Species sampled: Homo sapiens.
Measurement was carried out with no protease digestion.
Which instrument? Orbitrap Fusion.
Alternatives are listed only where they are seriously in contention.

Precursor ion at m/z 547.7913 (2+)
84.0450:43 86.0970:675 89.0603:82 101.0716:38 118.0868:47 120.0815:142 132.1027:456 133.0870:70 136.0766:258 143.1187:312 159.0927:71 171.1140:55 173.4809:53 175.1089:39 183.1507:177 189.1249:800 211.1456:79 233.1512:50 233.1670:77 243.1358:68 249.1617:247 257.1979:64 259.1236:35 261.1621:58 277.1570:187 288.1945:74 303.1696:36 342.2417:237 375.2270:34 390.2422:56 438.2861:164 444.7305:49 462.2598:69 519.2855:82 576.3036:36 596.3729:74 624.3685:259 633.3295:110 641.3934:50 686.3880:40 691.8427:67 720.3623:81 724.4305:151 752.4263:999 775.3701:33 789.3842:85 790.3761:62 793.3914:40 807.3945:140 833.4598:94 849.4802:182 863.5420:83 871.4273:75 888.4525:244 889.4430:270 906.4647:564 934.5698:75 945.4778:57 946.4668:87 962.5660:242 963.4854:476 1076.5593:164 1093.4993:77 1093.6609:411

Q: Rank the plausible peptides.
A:
* YLLENSSVGL	confident, 99%

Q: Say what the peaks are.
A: {"132.10": "y1", "189.12": "y2", "288.19": "y3", "375.23": "y4", "462.26": "y5", "576.30": "y6", "277.16": "b2", "390.24": "b3", "519.29": "b4", "633.33": "b5", "720.36": "b6", "807.39": "b7", "906.46": "b8", "963.49": "b9", "171.11": "y2-H2O", "789.38": "b7-H2O", "790.38": "b7-NH3", "888.45": "b8-H2O", "889.44": "b8-NH3", "945.48": "b9-H2O", "946.47": "b9-NH3", "249.16": "a2", "243.14": "internal LE", "84.05": "imm(E-H2O)", "86.10": "imm(L/I)", "136.08": "imm(Y)"}
Apparently also in the isolation window: RLPAWQPIL, charge 2, m/z 547.33; its peaks: y3 342.24, b4 438.29, b5 624.37, b6 752.43, b7 849.48, b8 962.57